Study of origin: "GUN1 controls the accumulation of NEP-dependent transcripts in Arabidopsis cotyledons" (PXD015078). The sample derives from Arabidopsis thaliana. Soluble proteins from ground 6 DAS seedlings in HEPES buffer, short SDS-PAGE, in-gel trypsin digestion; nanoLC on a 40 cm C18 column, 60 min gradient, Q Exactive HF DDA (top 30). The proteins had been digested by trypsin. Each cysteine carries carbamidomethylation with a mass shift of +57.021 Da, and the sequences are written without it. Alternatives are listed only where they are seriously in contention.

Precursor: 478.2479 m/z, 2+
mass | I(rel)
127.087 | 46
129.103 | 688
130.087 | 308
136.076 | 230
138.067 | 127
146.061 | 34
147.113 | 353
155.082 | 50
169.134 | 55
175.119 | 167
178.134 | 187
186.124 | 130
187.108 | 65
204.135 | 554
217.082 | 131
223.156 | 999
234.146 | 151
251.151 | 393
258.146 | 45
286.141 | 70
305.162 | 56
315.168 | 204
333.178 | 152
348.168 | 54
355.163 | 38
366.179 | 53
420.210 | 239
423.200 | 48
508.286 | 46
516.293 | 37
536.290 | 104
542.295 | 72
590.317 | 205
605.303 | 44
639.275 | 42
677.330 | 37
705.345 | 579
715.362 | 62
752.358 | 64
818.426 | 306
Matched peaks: y1+ = 147.113; y2+ = 204.135; y3+ = 333.178; y4+ = 420.210; y6+ = 590.317; y7+ = 705.345; y8+ = 818.426; b2+ = 251.151; b3+ = 366.179; b4+ = 423.200; b5+ = 536.290; b7+ = 752.358; y1-H2O+ = 129.103; y1-NH3+ = 130.087; y2-H2O+ = 186.124; y2-NH3+ = 187.108; y3-H2O+ = 315.168; y5-H2O++ = 258.146; b3-H2O+ = 348.168; b6-H2O+ = 605.303; a2+ = 223.156; a5+ = 508.286; internal-SE = 217.082; internal-IDG = 286.141
Proposed sequence: HIDGLSEGK (prob. 99%)
Elemental formula: C40H66N12O15 | Precursor mass error: +4.4 ppm | Matched intensity: 81% | Cleavages seen: 8 of 8 | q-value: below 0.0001 | Precursor neutral mass: 954.481 Da